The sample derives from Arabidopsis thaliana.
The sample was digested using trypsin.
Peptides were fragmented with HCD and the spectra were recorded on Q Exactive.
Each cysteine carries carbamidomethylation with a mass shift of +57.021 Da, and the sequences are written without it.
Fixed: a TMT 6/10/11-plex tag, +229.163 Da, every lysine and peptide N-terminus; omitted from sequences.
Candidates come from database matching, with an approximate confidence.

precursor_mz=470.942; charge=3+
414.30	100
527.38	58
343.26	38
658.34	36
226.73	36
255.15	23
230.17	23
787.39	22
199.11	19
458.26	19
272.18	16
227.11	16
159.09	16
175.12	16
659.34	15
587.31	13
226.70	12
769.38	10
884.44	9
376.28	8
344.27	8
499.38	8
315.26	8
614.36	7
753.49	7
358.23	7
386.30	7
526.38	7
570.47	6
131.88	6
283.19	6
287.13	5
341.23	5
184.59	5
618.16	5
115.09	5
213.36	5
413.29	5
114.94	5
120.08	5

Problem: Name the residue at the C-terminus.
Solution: Arginine, symbol R.

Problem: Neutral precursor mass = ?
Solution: 1409.804 Da, from (m/z − 1.00728) × 3.

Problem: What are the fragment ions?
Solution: y1 +R = 175.12 | y2 +P = 272.18 | y3 +W = 458.26 | y4 +E = 587.31 | y5 +A = 658.34 | y6 +E = 787.39 | y7 +P = 884.44 | b1 +L = 343.26 | b2 +A = 414.30 | b3 +I = 527.38 | b5 +PE = 753.49 | y2-NH3 = 255.15 | y6-H2O = 769.38 | a1 = 315.26 | a2 = 386.30 | int. PE-CO = 199.11 | int. PE = 227.11 | imm. W = 159.09 | tag ion = 230.17 | b1 isotope = 344.27 | y5 isotope = 659.34

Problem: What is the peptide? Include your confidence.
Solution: LAIPEAEWPR [near certain]